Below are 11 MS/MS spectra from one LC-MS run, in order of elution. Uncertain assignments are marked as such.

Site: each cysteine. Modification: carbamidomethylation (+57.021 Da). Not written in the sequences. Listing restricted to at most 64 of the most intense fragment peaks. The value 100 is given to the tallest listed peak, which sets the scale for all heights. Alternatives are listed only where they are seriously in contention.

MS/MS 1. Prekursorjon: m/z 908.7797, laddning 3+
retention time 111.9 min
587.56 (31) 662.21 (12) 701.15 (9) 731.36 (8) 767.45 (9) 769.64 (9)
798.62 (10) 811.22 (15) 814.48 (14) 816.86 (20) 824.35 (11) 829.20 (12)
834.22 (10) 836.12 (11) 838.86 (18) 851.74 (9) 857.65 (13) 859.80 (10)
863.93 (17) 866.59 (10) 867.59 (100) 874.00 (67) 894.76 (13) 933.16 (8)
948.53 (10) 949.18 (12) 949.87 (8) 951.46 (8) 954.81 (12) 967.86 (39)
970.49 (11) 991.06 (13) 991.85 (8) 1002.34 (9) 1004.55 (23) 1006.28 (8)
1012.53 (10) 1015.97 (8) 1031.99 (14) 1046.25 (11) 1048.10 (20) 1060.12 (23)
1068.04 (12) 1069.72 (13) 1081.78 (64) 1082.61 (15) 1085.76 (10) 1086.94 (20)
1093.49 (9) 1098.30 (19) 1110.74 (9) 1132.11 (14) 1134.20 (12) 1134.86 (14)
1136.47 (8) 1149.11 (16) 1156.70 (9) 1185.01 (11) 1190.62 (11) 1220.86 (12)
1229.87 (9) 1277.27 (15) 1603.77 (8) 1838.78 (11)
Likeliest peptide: (carb)-SADFVVESIGSEVGSLGFAIEGPSQAK (35%)
Precursor neutral mass: 2723.317 Da
Fragment assignments: 829.20 -> y8, 838.86 -> y17^2+, 867.59 -> y18^2+, 967.86 -> y20^2+, 1031.99 -> y21^2+, 1081.78 -> y22^2+, 662.21 -> b6, 991.06 -> b9, 1048.10 -> b10, 948.53 -> b19^2+, 1069.72 -> b21^2+, 811.22 -> y8-H2O or b16^2+

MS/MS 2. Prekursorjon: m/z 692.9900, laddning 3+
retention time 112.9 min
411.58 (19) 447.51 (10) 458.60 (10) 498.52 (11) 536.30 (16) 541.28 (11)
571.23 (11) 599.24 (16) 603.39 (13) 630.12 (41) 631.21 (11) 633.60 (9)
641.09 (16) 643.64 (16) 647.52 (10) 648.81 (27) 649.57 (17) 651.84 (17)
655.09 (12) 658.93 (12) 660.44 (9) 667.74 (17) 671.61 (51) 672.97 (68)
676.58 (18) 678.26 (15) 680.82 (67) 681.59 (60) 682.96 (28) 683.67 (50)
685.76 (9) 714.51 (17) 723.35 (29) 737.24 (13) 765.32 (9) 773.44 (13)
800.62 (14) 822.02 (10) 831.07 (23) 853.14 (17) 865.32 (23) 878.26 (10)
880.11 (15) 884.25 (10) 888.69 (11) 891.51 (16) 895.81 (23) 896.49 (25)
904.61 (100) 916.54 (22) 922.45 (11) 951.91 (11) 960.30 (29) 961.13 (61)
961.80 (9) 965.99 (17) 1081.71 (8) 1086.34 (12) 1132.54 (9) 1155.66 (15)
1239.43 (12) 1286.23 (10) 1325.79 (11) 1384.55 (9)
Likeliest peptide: not identified
Precursor neutral mass: 2075.948 Da

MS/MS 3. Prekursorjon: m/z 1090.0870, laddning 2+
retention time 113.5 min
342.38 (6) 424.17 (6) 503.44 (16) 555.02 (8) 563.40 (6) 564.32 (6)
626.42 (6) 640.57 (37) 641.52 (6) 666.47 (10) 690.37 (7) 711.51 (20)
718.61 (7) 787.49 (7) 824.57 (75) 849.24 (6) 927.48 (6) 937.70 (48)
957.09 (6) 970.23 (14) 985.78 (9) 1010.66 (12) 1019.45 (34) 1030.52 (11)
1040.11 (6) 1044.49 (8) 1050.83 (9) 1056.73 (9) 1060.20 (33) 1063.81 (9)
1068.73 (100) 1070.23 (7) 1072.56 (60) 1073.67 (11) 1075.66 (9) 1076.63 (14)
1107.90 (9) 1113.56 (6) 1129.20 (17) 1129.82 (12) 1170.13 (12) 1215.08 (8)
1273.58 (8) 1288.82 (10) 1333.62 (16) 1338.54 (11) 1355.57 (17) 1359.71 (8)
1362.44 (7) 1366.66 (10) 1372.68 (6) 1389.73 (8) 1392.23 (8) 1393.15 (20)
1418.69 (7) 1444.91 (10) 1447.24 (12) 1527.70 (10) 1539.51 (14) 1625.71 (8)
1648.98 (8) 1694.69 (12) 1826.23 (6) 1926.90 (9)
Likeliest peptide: (carb)-VVIEACDELGIILAHTNLR (75%)
Precursor neutral mass: 2178.159 Da
Fragment assignments: 503.44 -> y4, 640.57 -> y5, 711.51 -> y6, 824.57 -> y7, 937.70 -> y8, 1050.83 -> y9, 1107.90 -> y10, 1019.45 -> y18^2+, 1072.56 -> b9, 1129.82 -> b10, 1355.57 -> b12, 666.47 -> y12-H2O^2+, 1044.49 -> a9, 1648.98 -> a15, 641.52 -> y5 isotope, 1073.67 -> b9 isotope

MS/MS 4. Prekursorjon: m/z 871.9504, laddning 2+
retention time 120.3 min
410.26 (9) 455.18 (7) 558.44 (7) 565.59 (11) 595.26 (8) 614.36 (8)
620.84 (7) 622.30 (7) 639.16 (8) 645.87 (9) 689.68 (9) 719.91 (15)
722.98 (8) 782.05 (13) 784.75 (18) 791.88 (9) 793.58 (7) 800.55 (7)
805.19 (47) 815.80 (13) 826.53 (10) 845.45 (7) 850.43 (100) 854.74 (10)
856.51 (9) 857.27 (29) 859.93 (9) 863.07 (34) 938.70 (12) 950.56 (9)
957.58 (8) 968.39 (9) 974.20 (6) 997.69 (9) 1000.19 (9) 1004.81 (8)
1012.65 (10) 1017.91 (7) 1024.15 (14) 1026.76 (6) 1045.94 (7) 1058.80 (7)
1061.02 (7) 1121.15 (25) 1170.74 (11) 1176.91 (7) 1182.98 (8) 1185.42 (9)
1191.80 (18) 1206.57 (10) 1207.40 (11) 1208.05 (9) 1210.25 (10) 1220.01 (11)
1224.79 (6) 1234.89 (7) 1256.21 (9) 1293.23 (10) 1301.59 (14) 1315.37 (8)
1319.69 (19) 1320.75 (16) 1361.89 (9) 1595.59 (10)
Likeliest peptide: (carb)-FDFVHDLVLYLYR (30%)
Precursor neutral mass: 1741.886 Da
Fragment assignments: 614.36 -> y4, 826.53 -> y6, 1191.80 -> y9, 645.87 -> y10^2+, 565.59 -> b9^2+, 863.07 -> parent-H2O^2+

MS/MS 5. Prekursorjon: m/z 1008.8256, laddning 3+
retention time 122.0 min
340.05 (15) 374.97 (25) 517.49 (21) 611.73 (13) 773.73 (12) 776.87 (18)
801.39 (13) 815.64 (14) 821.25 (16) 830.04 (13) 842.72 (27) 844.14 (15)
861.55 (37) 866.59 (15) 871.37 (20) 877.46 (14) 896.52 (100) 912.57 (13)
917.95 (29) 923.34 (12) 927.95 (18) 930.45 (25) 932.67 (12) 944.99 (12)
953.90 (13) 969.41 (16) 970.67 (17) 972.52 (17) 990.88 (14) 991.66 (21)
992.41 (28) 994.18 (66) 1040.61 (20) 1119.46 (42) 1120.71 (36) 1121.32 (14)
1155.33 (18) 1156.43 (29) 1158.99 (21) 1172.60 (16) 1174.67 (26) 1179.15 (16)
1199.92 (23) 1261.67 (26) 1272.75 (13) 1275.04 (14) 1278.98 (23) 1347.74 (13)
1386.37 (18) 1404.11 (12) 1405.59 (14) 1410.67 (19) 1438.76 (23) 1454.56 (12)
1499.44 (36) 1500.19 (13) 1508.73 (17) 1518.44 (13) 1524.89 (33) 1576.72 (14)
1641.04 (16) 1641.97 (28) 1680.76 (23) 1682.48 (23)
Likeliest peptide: NHVMEGDWDKAENDLNELKPLVHSPH (30%)
Precursor neutral mass: 3023.455 Da
Fragment assignments: 340.05 -> y3, 1156.43 -> y10, 871.37 -> y15^2+, 1179.15 -> y20^2+, 969.41 -> b8, 821.25 -> b14^2+, 1275.04 -> b22^2+

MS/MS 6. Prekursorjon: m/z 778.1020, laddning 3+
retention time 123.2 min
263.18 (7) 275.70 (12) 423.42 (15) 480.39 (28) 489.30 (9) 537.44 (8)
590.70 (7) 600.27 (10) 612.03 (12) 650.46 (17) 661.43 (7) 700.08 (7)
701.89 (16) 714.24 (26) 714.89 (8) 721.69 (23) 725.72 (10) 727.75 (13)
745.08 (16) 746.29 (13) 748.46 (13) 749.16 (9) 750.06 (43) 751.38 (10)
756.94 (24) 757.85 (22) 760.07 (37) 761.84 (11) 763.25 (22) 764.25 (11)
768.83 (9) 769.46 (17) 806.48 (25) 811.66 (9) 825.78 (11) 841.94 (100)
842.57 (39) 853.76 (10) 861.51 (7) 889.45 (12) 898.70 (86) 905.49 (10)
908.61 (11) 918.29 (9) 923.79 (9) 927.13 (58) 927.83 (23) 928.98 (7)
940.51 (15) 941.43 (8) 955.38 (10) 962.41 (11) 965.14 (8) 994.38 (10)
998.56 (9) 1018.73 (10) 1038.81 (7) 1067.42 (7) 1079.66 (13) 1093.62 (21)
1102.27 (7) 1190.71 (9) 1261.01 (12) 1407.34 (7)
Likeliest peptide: (carb)-SVKPQILSVFGDIALAIGGEFK (65%)
Precursor neutral mass: 2331.284 Da
Fragment assignments: 423.42 -> y3, 480.39 -> y4, 537.44 -> y5, 650.46 -> y6, 721.69 -> y7, 905.49 -> y9, 1018.73 -> y10, 1190.71 -> y12, 714.89 -> b13^2+, 750.06 -> b14^2+, 806.48 -> b15^2+, 841.94 -> b16^2+, 898.70 -> b17^2+, 927.13 -> b18^2+, 918.29 -> b18-H2O^2+

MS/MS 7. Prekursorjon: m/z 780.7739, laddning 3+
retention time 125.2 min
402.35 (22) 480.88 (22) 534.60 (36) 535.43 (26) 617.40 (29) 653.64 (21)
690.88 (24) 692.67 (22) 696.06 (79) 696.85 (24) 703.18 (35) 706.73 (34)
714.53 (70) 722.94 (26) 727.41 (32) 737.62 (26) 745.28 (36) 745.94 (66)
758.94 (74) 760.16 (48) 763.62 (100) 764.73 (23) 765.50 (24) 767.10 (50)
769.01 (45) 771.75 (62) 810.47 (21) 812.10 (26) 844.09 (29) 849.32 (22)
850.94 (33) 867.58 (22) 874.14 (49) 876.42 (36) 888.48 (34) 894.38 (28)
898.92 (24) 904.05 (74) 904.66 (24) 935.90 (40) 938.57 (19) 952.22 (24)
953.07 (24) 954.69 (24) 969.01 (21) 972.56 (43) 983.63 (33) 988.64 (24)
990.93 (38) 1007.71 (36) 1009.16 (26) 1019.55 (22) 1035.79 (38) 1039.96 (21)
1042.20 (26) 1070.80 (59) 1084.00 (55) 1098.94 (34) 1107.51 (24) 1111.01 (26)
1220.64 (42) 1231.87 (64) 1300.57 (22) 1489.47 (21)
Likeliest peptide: not identified
Precursor neutral mass: 2339.300 Da

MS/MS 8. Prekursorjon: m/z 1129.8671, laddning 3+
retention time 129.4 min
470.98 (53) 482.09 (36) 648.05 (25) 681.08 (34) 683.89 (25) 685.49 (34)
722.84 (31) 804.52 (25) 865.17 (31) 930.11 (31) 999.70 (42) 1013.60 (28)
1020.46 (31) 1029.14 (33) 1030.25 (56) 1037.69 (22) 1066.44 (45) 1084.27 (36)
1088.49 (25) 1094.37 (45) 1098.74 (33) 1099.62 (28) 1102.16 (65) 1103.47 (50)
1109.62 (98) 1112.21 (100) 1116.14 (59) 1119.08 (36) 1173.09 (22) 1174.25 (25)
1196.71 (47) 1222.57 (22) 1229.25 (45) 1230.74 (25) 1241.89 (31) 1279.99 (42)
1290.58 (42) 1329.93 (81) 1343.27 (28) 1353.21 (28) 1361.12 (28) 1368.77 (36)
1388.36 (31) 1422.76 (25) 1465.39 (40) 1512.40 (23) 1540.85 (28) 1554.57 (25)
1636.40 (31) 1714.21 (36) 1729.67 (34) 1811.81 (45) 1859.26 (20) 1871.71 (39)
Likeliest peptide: PECEKALLAFQESKNLCEAMENFMQQLK as its M+1 isotope (15%); or HHPSNKEEEGLANGSAAEPAM(ox)PNTYGVEPLPQ (10%)
Precursor neutral mass: 3386.579 Da (M+1 peak)
Fragment assignments for the leading candidate: 1037.69 -> y8, 1368.77 -> y11, 1279.99 -> y21^2+, 930.11 -> b16^2+, 1222.57 -> y10-NH3

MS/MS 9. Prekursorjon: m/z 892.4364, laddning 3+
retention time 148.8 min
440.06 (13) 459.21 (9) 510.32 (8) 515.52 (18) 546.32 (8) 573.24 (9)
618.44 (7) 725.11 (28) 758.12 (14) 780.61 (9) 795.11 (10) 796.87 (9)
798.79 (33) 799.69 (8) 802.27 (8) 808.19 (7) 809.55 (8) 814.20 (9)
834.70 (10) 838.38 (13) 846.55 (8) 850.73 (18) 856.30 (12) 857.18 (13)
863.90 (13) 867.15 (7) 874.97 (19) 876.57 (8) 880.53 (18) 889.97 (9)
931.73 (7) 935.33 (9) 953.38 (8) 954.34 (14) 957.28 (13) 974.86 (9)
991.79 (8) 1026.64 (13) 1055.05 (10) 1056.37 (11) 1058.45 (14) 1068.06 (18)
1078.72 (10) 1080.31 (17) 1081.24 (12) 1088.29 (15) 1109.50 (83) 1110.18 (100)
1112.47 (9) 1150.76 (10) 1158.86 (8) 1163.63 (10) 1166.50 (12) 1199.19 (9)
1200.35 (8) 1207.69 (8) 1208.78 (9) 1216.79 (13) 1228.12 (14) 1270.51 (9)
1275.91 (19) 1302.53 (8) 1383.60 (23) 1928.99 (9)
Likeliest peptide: (carb)-SLTLGYMAEAFGVGVEFIDQELSR (40%)
Precursor neutral mass: 2674.287 Da
Fragment assignments: 618.44 -> y10^2+, 725.11 -> y13^2+, 798.79 -> y14^2+, 1109.50 -> y20^2+, 1166.50 -> y21^2+, 1216.79 -> y22^2+, 809.55 -> b7, 880.53 -> b8, 1383.60 -> b13, 1928.99 -> b18, 1207.69 -> b22^2+ or y22-H2O^2+

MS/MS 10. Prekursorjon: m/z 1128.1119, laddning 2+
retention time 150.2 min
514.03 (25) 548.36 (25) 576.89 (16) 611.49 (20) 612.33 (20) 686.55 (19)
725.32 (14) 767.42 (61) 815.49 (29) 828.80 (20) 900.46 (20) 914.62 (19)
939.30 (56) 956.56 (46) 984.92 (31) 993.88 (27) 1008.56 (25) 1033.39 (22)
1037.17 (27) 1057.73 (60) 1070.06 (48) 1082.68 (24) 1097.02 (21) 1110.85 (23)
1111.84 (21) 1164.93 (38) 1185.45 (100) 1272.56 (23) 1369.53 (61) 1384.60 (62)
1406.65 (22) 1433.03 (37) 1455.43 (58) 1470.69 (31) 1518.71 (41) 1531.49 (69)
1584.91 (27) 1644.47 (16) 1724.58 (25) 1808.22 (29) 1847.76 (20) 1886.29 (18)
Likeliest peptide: (carb)-IIMIGTLTALQWFIYDSVK (85%)
Calculated monoisotopic mass: 2254.2072 Da
Error: +0.9 ppm
Intensity explained: 40%
Precursor neutral mass: 2254.209 Da
Fragment assignments: 1057.73 -> y8, 1185.45 -> y9, 1369.53 -> y11, 1470.69 -> y12, 993.88 -> y17^2+, 514.03 -> b4, 1384.60 -> b12, 1531.49 -> b13, 767.42 -> b7-H2O, 939.30 -> b9-H2O

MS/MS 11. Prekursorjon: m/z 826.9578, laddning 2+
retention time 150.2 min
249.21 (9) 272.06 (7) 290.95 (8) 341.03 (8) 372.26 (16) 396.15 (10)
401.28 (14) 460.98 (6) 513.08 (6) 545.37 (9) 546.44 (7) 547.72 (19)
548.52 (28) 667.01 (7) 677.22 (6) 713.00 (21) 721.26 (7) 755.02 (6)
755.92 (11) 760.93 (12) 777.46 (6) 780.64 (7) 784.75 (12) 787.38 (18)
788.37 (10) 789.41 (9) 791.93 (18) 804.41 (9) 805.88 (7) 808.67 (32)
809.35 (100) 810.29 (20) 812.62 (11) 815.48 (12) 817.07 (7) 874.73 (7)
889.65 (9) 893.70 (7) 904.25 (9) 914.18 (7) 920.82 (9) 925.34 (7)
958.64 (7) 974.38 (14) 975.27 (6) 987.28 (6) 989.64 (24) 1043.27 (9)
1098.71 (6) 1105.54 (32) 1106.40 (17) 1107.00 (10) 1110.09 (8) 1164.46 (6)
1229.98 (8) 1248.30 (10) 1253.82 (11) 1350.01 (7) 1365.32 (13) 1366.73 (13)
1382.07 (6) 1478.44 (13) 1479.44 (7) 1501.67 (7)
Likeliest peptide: (carb)-FIELMDTVIFILR (90%)
Calculated monoisotopic mass: 1651.9008 Da
Error: +0.2 ppm
Intensity explained: 17%
Precursor neutral mass: 1651.901 Da
Fragment assignments: 401.28 -> y3, 548.52 -> y4, 677.22 -> b5, 1105.54 -> b9, 958.64 -> y8-H2O, 545.37 -> y9-H2O^2+, 974.38 -> b8-H2O, 975.27 -> b8-H2O isotope, 1106.40 -> b9 isotope

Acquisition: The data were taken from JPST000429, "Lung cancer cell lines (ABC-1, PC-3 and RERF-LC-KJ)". The origin of the sample is Homo sapiens. Conditions of this sample: strain: PC-3; material: cells; health: lung adenocarcinoma. The protein sample was treated with trypsin for digestion. Acquisition: CID on LTQ Orbitrap. Fragment m/z values are accurate only to about 0.5.